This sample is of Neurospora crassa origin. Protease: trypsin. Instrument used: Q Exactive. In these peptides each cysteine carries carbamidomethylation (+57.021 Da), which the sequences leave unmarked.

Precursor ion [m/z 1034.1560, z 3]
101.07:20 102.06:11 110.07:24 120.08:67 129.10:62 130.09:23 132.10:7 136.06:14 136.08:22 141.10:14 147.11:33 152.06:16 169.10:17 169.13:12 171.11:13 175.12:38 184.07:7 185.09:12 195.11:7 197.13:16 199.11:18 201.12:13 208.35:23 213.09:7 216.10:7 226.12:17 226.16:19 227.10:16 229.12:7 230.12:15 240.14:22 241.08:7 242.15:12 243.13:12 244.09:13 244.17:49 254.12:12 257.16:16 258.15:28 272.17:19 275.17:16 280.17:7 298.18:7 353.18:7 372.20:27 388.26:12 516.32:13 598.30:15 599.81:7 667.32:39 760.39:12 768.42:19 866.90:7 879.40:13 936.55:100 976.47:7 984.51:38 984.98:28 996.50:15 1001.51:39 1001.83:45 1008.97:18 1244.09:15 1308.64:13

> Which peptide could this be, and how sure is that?
- SQRPES[Phospho]PDREESSPPAQGVIIEDQLQK, 85%
- SQRPESPDREESS[Phospho]PPAQGVIIEDQLQK, 10%
The site of the modification is ambiguous.

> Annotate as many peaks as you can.
y1 147.11; y2 275.17; y3 388.26; y4 516.32; y6 760.39; y14 2+ 768.42; y18 2+ 984.51; b2 216.10; b3 372.20; b5 598.30; y1-H2O 129.10; y1-NH3 130.09; y2-H2O 257.16; y2-NH3 258.15; b6-H3PO4 667.32; b8-H3PO4 879.40; b16-H3PO4 2+ 866.90; b19-H3PO4 2+ 1008.97; b23-H3PO4 2+ 1244.09; p-H3PO4 3+ 1001.51; internal SPPA 353.18; imm(Q) 101.07; imm(E) 102.06

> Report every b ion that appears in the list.
b2, b3 and b5.